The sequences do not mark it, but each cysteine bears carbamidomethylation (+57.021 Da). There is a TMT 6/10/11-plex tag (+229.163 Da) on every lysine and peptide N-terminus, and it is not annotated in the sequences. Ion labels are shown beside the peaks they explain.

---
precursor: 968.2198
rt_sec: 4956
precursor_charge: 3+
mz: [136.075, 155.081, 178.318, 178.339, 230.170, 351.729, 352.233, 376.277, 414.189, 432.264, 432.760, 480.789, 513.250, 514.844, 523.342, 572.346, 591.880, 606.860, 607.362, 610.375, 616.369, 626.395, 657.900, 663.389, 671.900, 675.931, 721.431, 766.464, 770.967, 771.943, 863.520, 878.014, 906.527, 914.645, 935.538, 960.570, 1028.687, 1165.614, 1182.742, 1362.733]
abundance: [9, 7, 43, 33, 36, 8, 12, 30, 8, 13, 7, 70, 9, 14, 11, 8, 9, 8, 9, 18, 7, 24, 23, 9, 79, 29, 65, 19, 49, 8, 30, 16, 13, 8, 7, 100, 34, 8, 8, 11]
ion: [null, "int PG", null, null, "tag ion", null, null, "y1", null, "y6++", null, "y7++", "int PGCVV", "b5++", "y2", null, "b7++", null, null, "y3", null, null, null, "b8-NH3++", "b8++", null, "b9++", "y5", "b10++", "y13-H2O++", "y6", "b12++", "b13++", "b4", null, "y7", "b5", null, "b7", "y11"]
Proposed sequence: KITINPGCVVVDGMPPGVSFK
Reliability: very high, 99%
PTMs: only the fixed ones | Error: -1.8 ppm | Bond coverage: 14 of 20 | From protein: General transcription factor II-I (GTF2I, P78347) | Protein positions: 896-916 | Taxon: Homo sapiens | Residues the ladder does not order: K1-I4, P6-G7, V11-D12, G17-V18

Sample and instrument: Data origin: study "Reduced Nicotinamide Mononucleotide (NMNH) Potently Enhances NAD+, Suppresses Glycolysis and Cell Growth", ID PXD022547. Source species: Homo sapiens. Sample conditions: material: cultured cells. Digestion of the proteins employed trypsin. Instrument used: Orbitrap Fusion Lumos. Fragmentation used: HCD.